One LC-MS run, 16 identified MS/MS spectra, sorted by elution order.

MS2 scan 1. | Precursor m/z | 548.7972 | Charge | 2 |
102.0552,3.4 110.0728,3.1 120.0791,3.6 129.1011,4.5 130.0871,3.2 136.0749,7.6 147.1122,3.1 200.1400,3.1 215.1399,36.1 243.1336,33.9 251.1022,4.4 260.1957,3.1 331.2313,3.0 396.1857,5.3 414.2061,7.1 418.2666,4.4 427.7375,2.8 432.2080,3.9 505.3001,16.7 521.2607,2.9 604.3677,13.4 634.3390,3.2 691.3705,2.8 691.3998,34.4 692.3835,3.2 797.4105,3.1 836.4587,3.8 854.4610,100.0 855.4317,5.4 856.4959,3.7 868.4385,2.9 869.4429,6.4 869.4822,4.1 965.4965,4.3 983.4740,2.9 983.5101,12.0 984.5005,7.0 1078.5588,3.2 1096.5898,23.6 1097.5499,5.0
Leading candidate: LEYSVSSAIK - 99%
Modifications: none
Monoisotopic mass: 1095.5812 Da
Bond coverage: 9 of 9
Protein match: Spermatogenesis-associated protein 6 N-terminal domain-containing protein (MS3_00002560, A0A922LM40)
Fragment ions: 147.1122 y1; 260.1957 y2; 331.2313 y3; 418.2666 y4; 505.3001 y5; 604.3677 y6; 691.3998 y7; 854.4610 y8; 427.7375 y8 2+; 983.5101 y9; 243.1336 b2; 129.1011 y1-H2O; 130.0871 y1-NH3; 836.4587 y8-H2O; 965.4965 y9-H2O; 215.1399 a2; 1096.5898 precursor; 251.1022 YS internal; 102.0552 imm(E); 136.0749 imm(Y)

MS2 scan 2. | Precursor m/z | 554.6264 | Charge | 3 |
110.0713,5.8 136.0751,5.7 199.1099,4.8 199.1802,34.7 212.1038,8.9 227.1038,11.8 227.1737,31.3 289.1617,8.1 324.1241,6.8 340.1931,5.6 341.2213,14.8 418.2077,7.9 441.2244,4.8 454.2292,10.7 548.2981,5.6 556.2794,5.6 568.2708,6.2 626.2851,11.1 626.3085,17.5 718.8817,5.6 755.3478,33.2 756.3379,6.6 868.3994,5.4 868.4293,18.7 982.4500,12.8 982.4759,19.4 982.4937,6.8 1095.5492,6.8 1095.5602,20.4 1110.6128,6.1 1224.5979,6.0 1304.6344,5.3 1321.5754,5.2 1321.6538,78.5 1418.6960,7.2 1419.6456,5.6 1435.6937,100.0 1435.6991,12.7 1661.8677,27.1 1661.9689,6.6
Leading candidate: LINPELNIEAHENR - 99%
Modifications: none
Monoisotopic mass: 1660.8533 Da
Bond coverage: 10 of 13
Fragment ions: 289.1617 y2; 418.2077 y3; 626.3085 y5; 755.3478 y6; 868.4293 y7; 982.4759 y8; 1095.5492 y9; 1224.5979 y10; 1321.6538 y11; 441.2244 y11 3+; 1435.6937 y12; 227.1737 b2; 341.2213 b3; 1304.6344 y11-NH3; 199.1802 a2; 1661.8677 precursor; 199.1099 PE-CO internal; 212.1038 NP internal; 227.1038 PE internal; 454.2292 INPE internal; 110.0713 imm(H)

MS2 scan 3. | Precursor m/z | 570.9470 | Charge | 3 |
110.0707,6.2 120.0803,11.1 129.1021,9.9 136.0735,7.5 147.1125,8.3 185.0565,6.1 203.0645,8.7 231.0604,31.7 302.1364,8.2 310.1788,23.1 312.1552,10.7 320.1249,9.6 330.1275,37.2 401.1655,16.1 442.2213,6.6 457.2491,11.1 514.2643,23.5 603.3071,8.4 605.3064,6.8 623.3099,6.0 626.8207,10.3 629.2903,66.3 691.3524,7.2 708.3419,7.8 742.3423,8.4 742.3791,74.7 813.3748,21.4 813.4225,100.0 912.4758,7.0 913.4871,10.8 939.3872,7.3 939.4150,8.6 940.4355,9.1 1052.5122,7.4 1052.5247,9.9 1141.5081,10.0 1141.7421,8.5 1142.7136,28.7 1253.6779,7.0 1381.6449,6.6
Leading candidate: ESIESIIGSSSYSHSK - 90%
Modifications: none
Monoisotopic mass: 1709.8108 Da
Bond coverage: 6 of 15
Fragment ions: 147.1125 y1; 708.3419 y6; 939.4150 y9; 1052.5122 y10; 626.8207 y12 2+; 1381.6449 y13; 129.1021 y1-H2O; 312.1552 b3-H2O; 110.0707 imm(H); 136.0735 imm(Y)

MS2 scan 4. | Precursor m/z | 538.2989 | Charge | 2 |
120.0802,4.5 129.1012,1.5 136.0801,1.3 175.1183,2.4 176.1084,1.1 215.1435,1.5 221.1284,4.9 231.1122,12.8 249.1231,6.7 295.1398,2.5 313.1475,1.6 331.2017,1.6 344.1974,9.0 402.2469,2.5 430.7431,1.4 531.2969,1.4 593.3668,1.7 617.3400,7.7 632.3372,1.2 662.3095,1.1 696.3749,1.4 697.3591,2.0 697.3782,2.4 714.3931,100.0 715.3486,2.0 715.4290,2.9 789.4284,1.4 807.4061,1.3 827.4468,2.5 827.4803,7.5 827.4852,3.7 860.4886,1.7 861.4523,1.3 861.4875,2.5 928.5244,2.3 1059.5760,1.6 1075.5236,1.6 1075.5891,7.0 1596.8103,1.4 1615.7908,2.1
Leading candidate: FTIPSQLNR - 99%
Modifications: none
Monoisotopic mass: 1074.5822 Da
Bond coverage: 6 of 8
Fragment ions: 175.1183 y1; 402.2469 y3; 617.3400 y5; 714.3931 y6; 827.4803 y7; 928.5244 y8; 249.1231 b2; 696.3749 y6-H2O; 697.3591 y6-NH3; 231.1122 b2-H2O; 344.1974 b3-H2O; 221.1284 a2; 1075.5891 precursor; 120.0802 imm(F)

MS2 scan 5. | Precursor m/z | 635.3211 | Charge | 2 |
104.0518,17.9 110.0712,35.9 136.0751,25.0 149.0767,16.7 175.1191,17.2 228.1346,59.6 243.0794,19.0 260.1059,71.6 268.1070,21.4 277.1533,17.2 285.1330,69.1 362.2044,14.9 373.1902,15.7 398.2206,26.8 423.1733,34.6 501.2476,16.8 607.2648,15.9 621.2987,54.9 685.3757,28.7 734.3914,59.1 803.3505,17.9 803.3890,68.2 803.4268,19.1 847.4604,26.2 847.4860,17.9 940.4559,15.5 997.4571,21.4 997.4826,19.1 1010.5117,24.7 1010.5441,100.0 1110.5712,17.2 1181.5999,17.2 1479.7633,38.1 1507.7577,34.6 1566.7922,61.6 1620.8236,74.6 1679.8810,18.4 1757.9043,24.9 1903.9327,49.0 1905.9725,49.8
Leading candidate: MQYIIC[Carbamidomethyl]VQSK - 99%
Modifications: carbamidomethylation on C6
Monoisotopic mass: 1268.6257 Da
Bond coverage: 5 of 9
Protein match: Uncharacterized protein (MS3_00010176, A0A922LXQ2)
Fragment ions: 362.2044 y3; 621.2987 y5; 734.3914 y6; 847.4604 y7; 1010.5441 y8; 260.1059 b2; 423.1733 b3; 243.0794 b2-NH3; 373.1902 IC[Carbamidomethyl]V internal; 501.2476 IC[Carbamidomethyl]VQ internal; 104.0518 imm(M); 136.0751 imm(Y)

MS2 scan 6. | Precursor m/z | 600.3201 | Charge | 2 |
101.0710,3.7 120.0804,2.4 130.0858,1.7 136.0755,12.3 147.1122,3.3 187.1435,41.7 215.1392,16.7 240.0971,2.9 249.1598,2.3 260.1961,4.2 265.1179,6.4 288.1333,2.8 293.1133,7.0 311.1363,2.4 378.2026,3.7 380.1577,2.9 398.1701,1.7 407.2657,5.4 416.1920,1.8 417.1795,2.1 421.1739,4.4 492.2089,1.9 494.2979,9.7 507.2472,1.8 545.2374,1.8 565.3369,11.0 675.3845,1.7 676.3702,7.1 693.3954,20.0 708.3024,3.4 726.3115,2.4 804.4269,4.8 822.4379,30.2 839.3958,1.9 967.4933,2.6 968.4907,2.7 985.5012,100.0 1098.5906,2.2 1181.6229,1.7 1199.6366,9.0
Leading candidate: TLYEQASFIK - 99%
Modifications: none
Monoisotopic mass: 1198.6234 Da
Bond coverage: 9 of 9
Fragment ions: 147.1122 y1; 260.1961 y2; 407.2657 y3; 494.2979 y4; 565.3369 y5; 693.3954 y6; 822.4379 y7; 985.5012 y8; 1098.5906 y9; 215.1392 b2; 378.2026 b3; 507.2472 b4; 130.0858 y1-NH3; 675.3845 y6-H2O; 676.3702 y6-NH3; 804.4269 y7-H2O; 967.4933 y8-H2O; 187.1435 a2; 1199.6366 precursor; 265.1179 YE-CO internal; 293.1133 YE internal; 421.1739 YEQ internal; 492.2089 YEQA internal; 101.0710 imm(Q); 120.0804 imm(F); 136.0755 imm(Y); 968.4907 y8-H2O M+1

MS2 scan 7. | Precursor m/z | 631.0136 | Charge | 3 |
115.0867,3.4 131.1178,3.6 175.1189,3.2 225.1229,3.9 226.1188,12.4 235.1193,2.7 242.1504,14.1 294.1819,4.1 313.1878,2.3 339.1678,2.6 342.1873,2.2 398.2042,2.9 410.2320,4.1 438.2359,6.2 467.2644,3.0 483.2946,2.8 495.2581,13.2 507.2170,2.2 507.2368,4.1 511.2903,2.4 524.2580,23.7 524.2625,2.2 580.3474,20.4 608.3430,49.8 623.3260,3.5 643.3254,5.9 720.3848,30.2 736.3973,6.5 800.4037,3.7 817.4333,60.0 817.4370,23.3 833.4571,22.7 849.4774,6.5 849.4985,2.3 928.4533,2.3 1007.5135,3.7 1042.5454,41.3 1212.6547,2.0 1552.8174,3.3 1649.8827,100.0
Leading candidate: IQPPSGVGIPQPPVPHDR - 99%
Modifications: none
Monoisotopic mass: 1890.0112 Da
Bond coverage: 10 of 17
Fragment ions: 175.1189 y1; 524.2580 y4; 623.3260 y5; 720.3848 y6; 817.4333 y7; 1042.5454 y9; 1212.6547 y11; 1552.8174 y15; 1649.8827 y16; 242.1504 b2; 736.3973 b8; 849.4774 b9; 507.2368 y4-NH3; 800.4037 y7-NH3; 928.4533 y8-NH3; 225.1229 b2-NH3; 226.1188 QP internal; 235.1193 PH internal; 294.1819 PPV internal; 339.1678 PPSG internal; 398.2042 PSGVG internal; 438.2359 PPSGV internal; 495.2581 PPSGVG internal; 511.2903 PSGVGI internal; 643.3254 PPVPHD internal

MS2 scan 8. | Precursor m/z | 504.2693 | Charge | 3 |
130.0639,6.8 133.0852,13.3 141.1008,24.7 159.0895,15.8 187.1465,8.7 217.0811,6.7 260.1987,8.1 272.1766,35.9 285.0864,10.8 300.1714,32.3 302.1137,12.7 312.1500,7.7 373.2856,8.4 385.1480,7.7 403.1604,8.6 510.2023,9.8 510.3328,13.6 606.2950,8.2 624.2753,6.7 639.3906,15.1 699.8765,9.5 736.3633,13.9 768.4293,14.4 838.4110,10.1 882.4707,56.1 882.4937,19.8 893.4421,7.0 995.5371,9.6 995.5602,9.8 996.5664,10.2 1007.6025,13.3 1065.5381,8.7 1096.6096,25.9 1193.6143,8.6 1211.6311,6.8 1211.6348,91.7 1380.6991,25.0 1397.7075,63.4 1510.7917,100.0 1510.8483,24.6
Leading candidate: IWDTINEEHLLK - 99%
Modifications: none
Monoisotopic mass: 1509.7827 Da
Bond coverage: 10 of 11
Fragment ions: 260.1987 y2; 373.2856 y3; 187.1465 y3 2+; 510.3328 y4; 639.3906 y5; 768.4293 y6; 882.4707 y7; 995.5602 y8; 1096.6096 y9; 1211.6311 y10; 1397.7075 y11; 300.1714 b2; 1193.6143 y10-H2O; 1380.6991 y11-NH3; 272.1766 a2; 1510.7917 precursor; 217.0811 DT internal; 302.1137 WD internal; 403.1604 WDT internal; 159.0895 imm(W); 996.5664 y8 M+1

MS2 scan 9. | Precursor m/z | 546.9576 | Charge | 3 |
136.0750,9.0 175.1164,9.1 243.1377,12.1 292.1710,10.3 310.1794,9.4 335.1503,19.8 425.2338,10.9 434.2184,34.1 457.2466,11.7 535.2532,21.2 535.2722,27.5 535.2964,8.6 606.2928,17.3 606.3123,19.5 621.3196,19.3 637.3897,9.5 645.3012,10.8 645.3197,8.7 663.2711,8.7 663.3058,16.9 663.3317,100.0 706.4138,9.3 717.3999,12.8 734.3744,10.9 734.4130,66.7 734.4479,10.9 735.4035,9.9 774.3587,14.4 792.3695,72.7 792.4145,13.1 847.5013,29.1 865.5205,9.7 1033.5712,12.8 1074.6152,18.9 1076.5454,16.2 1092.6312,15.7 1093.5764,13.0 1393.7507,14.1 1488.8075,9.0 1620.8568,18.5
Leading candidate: YKIESIIEGATVC[Carbamidomethyl]R - 99%
Modifications: carbamidomethylation on C13
Monoisotopic mass: 1637.8447 Da
Bond coverage: 10 of 13
Fragment ions: 175.1164 y1; 335.1503 y2; 434.2184 y3; 535.2722 y4; 606.3123 y5; 663.3317 y6; 792.3695 y7; 292.1710 b2; 621.3196 b5; 734.4130 b6; 847.5013 b7; 1033.5712 b9; 645.3197 y6-H2O; 774.3587 y7-H2O; 717.3999 b6-NH3; 243.1377 IE internal; 136.0750 imm(Y)

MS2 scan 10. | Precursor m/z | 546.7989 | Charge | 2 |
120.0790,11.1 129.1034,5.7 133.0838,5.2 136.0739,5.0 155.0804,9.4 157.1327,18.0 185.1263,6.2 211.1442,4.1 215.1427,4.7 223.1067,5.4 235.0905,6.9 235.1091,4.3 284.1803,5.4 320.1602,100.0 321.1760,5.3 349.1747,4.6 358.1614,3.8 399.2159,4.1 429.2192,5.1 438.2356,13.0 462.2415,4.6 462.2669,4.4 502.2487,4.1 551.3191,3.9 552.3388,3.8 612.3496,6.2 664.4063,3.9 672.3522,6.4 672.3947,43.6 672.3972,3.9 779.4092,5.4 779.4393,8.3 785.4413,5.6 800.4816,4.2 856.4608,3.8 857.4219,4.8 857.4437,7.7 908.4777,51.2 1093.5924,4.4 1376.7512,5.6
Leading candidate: AIEDLLGYAK - 99%
Modifications: none
Monoisotopic mass: 1091.5863 Da
Bond coverage: 5 of 9
Fragment ions: 438.2356 y4; 551.3191 y5; 664.4063 y6; 779.4393 y7; 908.4777 y8; 185.1263 b2; 129.1034 y1-H2O; 857.4437 b8-H2O; 157.1327 a2; 358.1614 IED internal; 136.0739 imm(Y)

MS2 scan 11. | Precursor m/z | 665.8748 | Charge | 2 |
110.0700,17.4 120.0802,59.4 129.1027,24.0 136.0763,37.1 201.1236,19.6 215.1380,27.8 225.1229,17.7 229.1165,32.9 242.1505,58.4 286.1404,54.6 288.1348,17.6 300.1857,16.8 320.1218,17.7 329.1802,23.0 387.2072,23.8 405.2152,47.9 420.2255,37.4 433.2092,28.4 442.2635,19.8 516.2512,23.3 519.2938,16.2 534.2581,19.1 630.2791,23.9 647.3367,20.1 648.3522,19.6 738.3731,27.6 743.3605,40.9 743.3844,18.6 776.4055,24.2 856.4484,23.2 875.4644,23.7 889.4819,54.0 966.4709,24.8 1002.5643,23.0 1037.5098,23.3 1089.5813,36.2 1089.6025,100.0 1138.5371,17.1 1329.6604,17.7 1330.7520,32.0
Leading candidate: IQSILQEVSWK - 99%
Modifications: none
Monoisotopic mass: 1329.7293 Da
Bond coverage: 6 of 10
Protein match: Quinolinate phosphoribosyl transferase C-terminal domain-containing protein (MS3_00006604, A0A922LV39)
Fragment ions: 420.2255 y3; 519.2938 y4; 776.4055 y6; 889.4819 y7; 1002.5643 y8; 1089.6025 y9; 242.1505 b2; 329.1802 b3; 442.2635 b4; 129.1027 y1-H2O; 225.1229 b2-NH3

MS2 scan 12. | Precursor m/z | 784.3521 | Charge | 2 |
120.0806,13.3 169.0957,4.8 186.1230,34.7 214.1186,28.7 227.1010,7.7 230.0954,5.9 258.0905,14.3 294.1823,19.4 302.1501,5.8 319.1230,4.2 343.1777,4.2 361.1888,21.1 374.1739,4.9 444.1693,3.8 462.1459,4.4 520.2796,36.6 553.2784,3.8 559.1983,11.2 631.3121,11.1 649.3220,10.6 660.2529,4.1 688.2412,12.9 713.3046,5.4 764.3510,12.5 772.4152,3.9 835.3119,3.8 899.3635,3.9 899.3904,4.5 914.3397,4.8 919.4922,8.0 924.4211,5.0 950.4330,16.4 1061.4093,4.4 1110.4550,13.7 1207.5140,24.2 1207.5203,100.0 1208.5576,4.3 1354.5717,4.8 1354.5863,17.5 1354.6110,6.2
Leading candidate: NVFPC[Carbamidomethyl]WDEPEFK - 99%
Modifications: carbamidomethylation on C5
Monoisotopic mass: 1566.6813 Da
Bond coverage: 8 of 11
Fragment ions: 294.1823 y2; 520.2796 y4; 649.3220 y5; 764.3510 y6; 950.4330 y7; 1110.4550 y8; 1207.5140 y9; 1354.5717 y10; 214.1186 b2; 361.1888 b3; 631.3121 y5-H2O; 343.1777 b3-H2O; 186.1230 a2; 230.0954 PC[Carbamidomethyl]-CO internal; 258.0905 PC[Carbamidomethyl] internal; 374.1739 PEF internal; 444.1693 PC[Carbamidomethyl]W internal; 462.1459 C[Carbamidomethyl]WD internal; 559.1983 PC[Carbamidomethyl]WD internal; 688.2412 PC[Carbamidomethyl]WDE internal; 120.0806 imm(F)

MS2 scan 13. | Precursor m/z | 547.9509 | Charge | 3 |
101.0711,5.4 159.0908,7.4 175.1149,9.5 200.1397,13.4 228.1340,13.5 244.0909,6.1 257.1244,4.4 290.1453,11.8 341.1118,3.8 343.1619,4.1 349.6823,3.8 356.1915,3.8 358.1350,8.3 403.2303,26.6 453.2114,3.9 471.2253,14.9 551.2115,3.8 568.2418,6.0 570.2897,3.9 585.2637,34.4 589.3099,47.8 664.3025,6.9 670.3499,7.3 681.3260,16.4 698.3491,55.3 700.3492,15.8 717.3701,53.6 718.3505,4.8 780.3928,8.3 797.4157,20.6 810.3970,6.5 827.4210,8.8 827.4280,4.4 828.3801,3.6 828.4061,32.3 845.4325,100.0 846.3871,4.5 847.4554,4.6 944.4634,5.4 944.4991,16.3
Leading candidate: NLDQNLVQQWIDR - 99%
Modifications: none
Monoisotopic mass: 1640.8271 Da
Bond coverage: 10 of 12
Protein match: Tegument antigen, variant 2 (A12_4, A0A922LYR3)
Fragment ions: 290.1453 y2; 403.2303 y3; 589.3099 y4; 717.3701 y5; 845.4325 y6; 944.4991 y7; 228.1340 b2; 343.1619 b3; 471.2253 b4; 585.2637 b5; 698.3491 b6; 797.4157 b7; 700.3492 y5-NH3; 827.4210 y6-H2O; 828.4061 y6-NH3; 453.2114 b4-H2O; 568.2418 b5-NH3; 681.3260 b6-NH3; 780.3928 b7-NH3; 200.1397 a2; 670.3499 a6; 244.0909 DQ internal; 257.1244 QQ internal; 356.1915 QNL internal; 358.1350 DQN internal; 101.0711 imm(Q); 159.0908 imm(W)

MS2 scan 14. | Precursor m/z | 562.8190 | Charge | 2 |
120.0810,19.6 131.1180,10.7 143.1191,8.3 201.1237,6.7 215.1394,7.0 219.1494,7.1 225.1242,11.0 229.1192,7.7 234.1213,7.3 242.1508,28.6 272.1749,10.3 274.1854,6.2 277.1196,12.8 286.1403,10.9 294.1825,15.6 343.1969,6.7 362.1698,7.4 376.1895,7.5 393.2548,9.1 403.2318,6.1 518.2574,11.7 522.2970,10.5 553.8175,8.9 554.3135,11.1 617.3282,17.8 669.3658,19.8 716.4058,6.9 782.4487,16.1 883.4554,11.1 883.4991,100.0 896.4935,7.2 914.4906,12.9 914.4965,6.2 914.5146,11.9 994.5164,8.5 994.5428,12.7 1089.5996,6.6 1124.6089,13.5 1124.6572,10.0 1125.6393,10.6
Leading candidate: LQTLFEVFK - 99%
Modifications: none
Monoisotopic mass: 1123.6277 Da
Bond coverage: 6 of 8
Fragment ions: 294.1825 y2; 393.2548 y3; 522.2970 y4; 669.3658 y5; 782.4487 y6; 883.4991 y7; 242.1508 b2; 343.1969 b3; 994.5164 y8-NH3; 225.1242 b2-NH3; 553.8175 precursor-H2O 2+; 554.3135 precursor-NH3 2+; 201.1237 EV-CO internal; 215.1394 TL internal; 229.1192 EV internal; 277.1196 FE internal; 376.1895 FEV internal; 120.0810 imm(F)

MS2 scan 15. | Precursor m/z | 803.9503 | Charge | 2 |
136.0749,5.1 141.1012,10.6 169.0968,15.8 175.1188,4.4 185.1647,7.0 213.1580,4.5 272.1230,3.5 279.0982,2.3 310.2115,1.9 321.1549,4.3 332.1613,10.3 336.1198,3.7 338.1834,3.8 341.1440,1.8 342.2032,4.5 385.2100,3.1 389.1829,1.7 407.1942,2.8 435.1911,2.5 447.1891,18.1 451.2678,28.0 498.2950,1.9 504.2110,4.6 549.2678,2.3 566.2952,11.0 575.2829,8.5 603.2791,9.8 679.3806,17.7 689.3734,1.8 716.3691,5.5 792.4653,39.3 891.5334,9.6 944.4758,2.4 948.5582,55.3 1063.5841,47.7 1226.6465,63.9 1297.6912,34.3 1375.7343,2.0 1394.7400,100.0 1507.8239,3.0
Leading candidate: VLPAYDGVIIDLYR - 99%
Modifications: none
Monoisotopic mass: 1605.8766 Da
Bond coverage: 13 of 13
Protein match: Uncharacterized protein (MS3_00007097, A0A6A5DPV4)
Fragment ions: 175.1188 y1; 338.1834 y2; 451.2678 y3; 566.2952 y4; 679.3806 y5; 792.4653 y6; 891.5334 y7; 948.5582 y8; 1063.5841 y9; 1226.6465 y10; 1297.6912 y11; 1394.7400 y12; 1507.8239 y13; 213.1580 b2; 310.2115 b3; 716.3691 b7; 321.1549 y2-NH3; 549.2678 y4-NH3; 185.1647 a2; 141.1012 PA-CO internal; 169.0968 PA internal; 272.1230 DGV internal; 279.0982 YD internal; 332.1613 PAY internal; 336.1198 YDG internal; 342.2032 IID internal; 385.2100 DGVI internal; 435.1911 YDGV internal; 447.1891 PAYD internal; 504.2110 PAYDG internal; 603.2791 PAYDGV internal; 136.0749 imm(Y)

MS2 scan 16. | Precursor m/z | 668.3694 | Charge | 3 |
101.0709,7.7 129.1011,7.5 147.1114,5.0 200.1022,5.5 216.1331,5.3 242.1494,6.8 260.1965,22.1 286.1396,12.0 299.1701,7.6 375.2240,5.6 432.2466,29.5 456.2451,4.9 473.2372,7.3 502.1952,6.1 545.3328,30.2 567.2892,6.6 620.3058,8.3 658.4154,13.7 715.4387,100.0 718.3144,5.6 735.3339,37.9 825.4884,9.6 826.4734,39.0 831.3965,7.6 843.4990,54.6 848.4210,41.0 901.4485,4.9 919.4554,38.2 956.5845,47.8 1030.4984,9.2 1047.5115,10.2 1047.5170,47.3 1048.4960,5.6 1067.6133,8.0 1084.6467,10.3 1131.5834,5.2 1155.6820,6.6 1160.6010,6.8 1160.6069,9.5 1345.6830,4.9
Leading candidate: SKEQFDIAQLQGLLGDLK - 99%
Modifications: none
Monoisotopic mass: 2002.0735 Da
Bond coverage: 15 of 17
Fragment ions: 147.1114 y1; 260.1965 y2; 375.2240 y3; 432.2466 y4; 545.3328 y5; 658.4154 y6; 715.4387 y7; 843.4990 y8; 956.5845 y9; 1084.6467 y10; 1155.6820 y11; 216.1331 b2; 473.2372 b4; 620.3058 b5; 735.3339 b6; 848.4210 b7; 919.4554 b8; 1047.5115 b9; 1160.6010 b10; 1345.6830 b12; 129.1011 y1-H2O; 825.4884 y8-H2O; 826.4734 y8-NH3; 1067.6133 y10-NH3; 718.3144 b6-NH3; 831.3965 b7-NH3; 901.4485 b8-H2O; 1030.4984 b9-NH3; 200.1022 AQ internal; 242.1494 QL internal; 286.1396 LGD internal; 299.1701 LQG internal; 101.0709 imm(Q)

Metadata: In terms of species, the sample is from Schistosoma haematobium. First in-depth proteomic characterisation of Schistosoma haematobium extracts that interact with the host: adult excretory/secretory products, adult tegument, egg excretory/secretory products and soluble egg antigens. Adult ES, tegument and egg ES were fractionated by OFFGEL electrophoresis into 24 fractions per replicate, while soluble egg antigen samples were digested in solution; numbers of replicates differ between extracts. Cleavage enzyme: trypsin. Measured on TripleTOF 5600.